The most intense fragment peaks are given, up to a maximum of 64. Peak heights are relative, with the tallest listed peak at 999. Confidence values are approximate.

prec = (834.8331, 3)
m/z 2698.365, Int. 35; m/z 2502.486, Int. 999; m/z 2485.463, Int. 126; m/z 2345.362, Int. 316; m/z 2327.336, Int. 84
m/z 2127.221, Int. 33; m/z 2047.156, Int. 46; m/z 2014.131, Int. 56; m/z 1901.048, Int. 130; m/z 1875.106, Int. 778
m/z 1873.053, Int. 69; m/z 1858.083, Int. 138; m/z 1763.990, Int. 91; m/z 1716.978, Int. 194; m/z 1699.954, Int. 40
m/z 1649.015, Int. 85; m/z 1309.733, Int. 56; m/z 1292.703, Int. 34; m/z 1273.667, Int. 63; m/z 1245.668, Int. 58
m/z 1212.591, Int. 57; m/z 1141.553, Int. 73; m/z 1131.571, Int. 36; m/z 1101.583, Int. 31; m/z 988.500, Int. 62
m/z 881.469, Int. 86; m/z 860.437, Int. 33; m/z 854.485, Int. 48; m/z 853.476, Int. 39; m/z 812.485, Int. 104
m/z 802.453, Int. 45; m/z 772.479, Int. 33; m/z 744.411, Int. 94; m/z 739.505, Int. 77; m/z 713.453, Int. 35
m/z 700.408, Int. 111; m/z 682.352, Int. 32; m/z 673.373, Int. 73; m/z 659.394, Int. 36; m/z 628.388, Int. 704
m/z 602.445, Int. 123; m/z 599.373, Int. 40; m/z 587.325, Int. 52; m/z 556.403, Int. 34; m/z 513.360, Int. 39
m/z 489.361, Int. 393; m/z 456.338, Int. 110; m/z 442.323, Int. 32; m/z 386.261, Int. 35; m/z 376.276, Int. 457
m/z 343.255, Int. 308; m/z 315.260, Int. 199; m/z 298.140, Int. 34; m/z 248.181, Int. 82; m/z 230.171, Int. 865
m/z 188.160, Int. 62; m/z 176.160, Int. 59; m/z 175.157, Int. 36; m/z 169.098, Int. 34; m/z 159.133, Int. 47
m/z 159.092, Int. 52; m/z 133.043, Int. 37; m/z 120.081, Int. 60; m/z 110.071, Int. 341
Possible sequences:
1. [TMT6plex]-ILGDPEALRDLLNNHILK[TMT6plex] [high]
Chemical formula: C107[13C]8H194N28[15N]2O31
Calculated monoisotopic mass: 2501.4735 Da
Precursor error: +1.6 ppm
Matched intensity: 71%
Bonds covered: 10 of 17
Protein: Transforming growth factor-beta-induced protein ig-h3 (TGFBI, Q15582)
Position in protein: 296-313
Neutral mass: 2501.477 Da
Order not fixed by the main ion series: P5-E6, A7-D10, L11-N14
Assigned peaks: [(110.071, "imm. H"), (230.171, "tag ion"), (298.140, "internal-PEA"), (315.260, "a1"), (343.255, "b1"), (376.276, "y1"), (456.338, "b2"), (489.361, "y2"), (513.360, "b3"), (602.445, "y3"), (628.388, "b4"), (682.352, "internal-PEALRD"), (739.505, "y4"), (854.485, "b6"), (1292.703, "b10-NH3"), (1309.733, "b10"), (1649.015, "y12"), (1763.990, "b14"), (1858.083, "y14-NH3"), (1873.053, "a15"), (1875.106, "y14"), (1901.048, "b15"), (2014.131, "b16"), (2047.156, "y16"), (2127.221, "b17"), (2502.486, "precursor")]

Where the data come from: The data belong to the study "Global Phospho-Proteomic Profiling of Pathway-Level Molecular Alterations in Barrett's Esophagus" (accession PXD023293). The sample is from Homo sapiens. Conditions of this sample: material: esophageal biopsy; multiplexed: Barrett's esophagus, paired adjacent normal and non-Barrett's control biopsies. The proteins underwent trypsin digestion. Instrument: Q Exactive HF-X. Fragments with a clear isotope pattern were recalculated as singly charged ions.